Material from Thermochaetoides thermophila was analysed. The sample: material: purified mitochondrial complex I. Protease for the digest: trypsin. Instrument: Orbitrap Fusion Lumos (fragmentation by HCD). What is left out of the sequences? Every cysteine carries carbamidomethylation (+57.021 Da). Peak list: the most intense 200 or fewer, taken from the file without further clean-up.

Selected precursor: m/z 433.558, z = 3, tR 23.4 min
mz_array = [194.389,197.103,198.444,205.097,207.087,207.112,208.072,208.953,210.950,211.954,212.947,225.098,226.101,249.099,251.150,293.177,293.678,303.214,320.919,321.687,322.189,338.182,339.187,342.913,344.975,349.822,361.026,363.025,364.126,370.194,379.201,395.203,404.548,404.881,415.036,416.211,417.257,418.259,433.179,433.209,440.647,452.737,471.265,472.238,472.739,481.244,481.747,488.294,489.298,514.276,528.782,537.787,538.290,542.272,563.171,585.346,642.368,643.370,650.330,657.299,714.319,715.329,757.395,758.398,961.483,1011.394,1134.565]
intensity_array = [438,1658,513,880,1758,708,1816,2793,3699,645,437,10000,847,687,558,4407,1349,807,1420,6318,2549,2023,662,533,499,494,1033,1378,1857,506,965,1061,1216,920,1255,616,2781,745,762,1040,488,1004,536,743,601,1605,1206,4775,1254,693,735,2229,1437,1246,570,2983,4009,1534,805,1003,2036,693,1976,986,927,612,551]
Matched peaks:
303.21,y2
417.26,y3
488.29,y4
585.35,y5
293.18,y5²⁺
642.37,y6
321.69,y6²⁺
757.40,y7
379.20,y7²⁺
452.74,y8²⁺
961.48,y9
481.24,y9²⁺
537.79,y10²⁺
404.55,y11³⁺
225.10,b2
338.18,b3
395.20,b4
542.27,b5
657.30,b6
714.32,b7
471.27,y4-NH3
370.19,y7-H2O²⁺
472.24,y9-H2O²⁺
528.78,y10-H2O²⁺
207.09,b2-H2O
197.10,a2
514.28,a5
205.10,internal-GF
251.15,internal-HL
433.21,internal-LGFD
226.10,b2 M+1
293.68,y5²⁺ M+1
322.19,y6²⁺ M+1
339.19,b3 M+1
404.88,y11³⁺ M+1
418.26,y3 M+1
472.74,y9-H2O²⁺ M+1
481.75,y9²⁺ M+1
489.30,y4 M+1
538.29,y10²⁺ M+1
643.37,y6 M+1
715.33,b7 M+1
758.40,y7 M+1
Possible sequences:
#1 SHLGFDGPANKR: 99%
Intensity explained: 76%; Backbone bonds with an ion: 10 of 11; Source protein: chitin synthase (CTHT_0030070, G0S3N9); Position in protein: 216-227; Order not shown by the fragments: K11-R12